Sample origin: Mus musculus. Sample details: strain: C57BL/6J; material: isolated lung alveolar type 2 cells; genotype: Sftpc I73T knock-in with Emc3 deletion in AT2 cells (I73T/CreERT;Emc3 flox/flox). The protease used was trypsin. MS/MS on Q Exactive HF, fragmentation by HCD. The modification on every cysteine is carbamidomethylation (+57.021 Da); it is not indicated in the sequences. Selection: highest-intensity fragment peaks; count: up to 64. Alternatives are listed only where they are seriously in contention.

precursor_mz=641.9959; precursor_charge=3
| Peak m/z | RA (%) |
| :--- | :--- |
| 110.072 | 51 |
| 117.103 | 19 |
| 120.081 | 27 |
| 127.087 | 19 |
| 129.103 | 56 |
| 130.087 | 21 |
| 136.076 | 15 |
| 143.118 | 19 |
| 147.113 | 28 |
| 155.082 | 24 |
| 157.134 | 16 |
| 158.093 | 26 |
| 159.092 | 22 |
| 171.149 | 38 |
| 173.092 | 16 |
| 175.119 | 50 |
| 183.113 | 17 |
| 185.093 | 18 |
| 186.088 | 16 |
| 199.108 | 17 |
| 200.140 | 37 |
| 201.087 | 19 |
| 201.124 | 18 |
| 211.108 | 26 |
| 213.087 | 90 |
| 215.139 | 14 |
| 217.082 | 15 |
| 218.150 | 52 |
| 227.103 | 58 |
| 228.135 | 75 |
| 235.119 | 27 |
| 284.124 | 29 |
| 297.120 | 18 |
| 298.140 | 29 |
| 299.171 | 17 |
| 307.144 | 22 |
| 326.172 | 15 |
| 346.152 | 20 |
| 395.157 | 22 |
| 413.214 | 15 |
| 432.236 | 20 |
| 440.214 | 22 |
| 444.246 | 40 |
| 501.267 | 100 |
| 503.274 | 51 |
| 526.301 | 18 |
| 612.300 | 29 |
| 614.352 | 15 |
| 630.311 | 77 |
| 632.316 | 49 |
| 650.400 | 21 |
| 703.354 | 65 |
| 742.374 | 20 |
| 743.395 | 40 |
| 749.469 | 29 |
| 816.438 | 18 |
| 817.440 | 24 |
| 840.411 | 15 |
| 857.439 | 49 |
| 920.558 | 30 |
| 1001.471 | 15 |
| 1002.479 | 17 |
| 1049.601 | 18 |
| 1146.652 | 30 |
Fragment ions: 147.11 [y1 +K], 218.15 [y2 +A], 444.25 [y4 +PE], 501.27 [y5 +G], 630.31 [y6 +E], 743.40 [y7 +I], 857.44 [y8 +N], 228.14 [b2 +VQ], 299.17 [b3 +A], 413.21 [b4 +N], 526.30 [b5 +L], 742.37 [b7 +DT], 129.10 [y1-H2O], 130.09 [y1-NH3], 201.12 [y2-NH3], 612.30 [y6-H2O], 307.14 [y6-NH3++], 840.41 [y8-NH3], 211.11 [b2-NH3], 200.14 [a2], 284.12 [EGP internal], 298.14 [PEA internal], 326.17 [PDI internal], 440.21 [PDIN internal]
Proposed peptide: VQANLDTPDINIEGPEAK (prob. 99%)
Formula: C82H134N22O31
Calculated monoisotopic mass: 1922.9585 Da
Matched intensity: 44%
Cleavages seen: 12 of 17
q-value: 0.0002
Residues whose order the peaks leave open: V1-Q2, D6-T7, P8-I10, P15-E16